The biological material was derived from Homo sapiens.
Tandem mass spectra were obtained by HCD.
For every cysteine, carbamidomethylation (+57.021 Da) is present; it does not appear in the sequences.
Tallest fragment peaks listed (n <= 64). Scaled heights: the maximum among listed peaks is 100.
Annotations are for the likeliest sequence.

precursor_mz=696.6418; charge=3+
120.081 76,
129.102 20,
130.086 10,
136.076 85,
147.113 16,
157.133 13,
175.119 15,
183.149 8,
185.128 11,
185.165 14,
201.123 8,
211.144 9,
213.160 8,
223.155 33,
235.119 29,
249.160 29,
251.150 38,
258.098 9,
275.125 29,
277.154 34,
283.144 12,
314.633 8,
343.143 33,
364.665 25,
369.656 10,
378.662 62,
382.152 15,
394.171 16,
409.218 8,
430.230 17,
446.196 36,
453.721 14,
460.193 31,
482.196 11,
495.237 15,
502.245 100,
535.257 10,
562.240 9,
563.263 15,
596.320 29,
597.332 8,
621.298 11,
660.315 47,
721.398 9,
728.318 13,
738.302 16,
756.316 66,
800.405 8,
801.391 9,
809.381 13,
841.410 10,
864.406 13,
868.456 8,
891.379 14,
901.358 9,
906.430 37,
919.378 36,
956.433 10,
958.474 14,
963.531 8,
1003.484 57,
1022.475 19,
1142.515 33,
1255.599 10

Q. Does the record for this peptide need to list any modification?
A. Yes. To be listed: oxidation on M16.

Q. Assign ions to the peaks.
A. 120.08 Imm-F; 136.08 Imm-Y; 235.12 internal-PH; 275.13 b2; 314.63 b5²⁺; 343.14 b6²⁺; 369.66 b7-H2O²⁺; 378.66 b7²⁺; 382.15 internal-PHM[+15.9949]; 394.17 b3-H2O; 460.19 b8²⁺; 495.24 internal-PHM[+15.9949]L; 562.24 b10²⁺; 563.26 y4; 596.32 y5-CH4SO; 660.32 y5; 728.32 a7; 738.30 b7-H2O; 756.32 b7; 800.41 y7-CH4SO; 864.41 y7; 891.38 a8; 919.38 b8; 958.47 y9-CH4SO; 1022.48 y9

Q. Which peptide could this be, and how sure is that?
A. HHHTDGAYFGTGFPHM[+15.9949]LF
Confidence: very strong, 99%
Could also be: none in contention

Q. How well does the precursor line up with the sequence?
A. Theoretical m/z 696.6442; mass error -3.5 ppm.